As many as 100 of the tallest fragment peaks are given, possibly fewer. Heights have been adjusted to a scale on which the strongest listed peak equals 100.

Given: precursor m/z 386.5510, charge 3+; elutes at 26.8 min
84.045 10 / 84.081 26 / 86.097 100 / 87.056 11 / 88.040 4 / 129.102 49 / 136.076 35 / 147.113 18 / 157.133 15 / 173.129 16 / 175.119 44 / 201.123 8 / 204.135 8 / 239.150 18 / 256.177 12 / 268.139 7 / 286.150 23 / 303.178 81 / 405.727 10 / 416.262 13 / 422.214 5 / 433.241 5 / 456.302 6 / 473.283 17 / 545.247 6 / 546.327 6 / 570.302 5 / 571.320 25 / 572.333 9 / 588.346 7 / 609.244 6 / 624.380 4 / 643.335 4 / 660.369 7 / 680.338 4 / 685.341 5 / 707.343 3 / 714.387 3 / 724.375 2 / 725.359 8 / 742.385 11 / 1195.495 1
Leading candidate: VRVTDNGLQR - 99%
Mods: none; Formula: C47H84N18O16; Calculated monoisotopic mass: 1156.6313 Da; Precursor mass error: -0.1 ppm; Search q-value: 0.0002; Protein: Hexokinase-2 (Hk2, O08528); Organism: Mus musculus; Residues the ladder does not order: V1-R2, V3-D5
Peak assignments:
imm. Q-NH3	84.045
imm. L/I	86.097
imm. N	87.056
imm. D	88.040
int VT-CO	173.129
y1	175.119
int VT	201.123
b2-NH3	239.150
b2	256.177
y2-NH3	286.150
y2	303.178
y3	416.262
y4	473.283
y5-NH3	570.302
b5	571.320
a7	714.387
b7-H2O	724.375
b7-NH3	725.359
b7	742.385

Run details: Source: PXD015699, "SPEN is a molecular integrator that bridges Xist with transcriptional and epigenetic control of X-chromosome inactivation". The sample analysed here came from Mus musculus. Conditions of this sample: material: nuclear extract; extract: GFP-trap immunoprecipitate. enzyme=trypsin. The peptide ions were fragmented by HCD; the mass spectrometer was Q Exactive HF-X.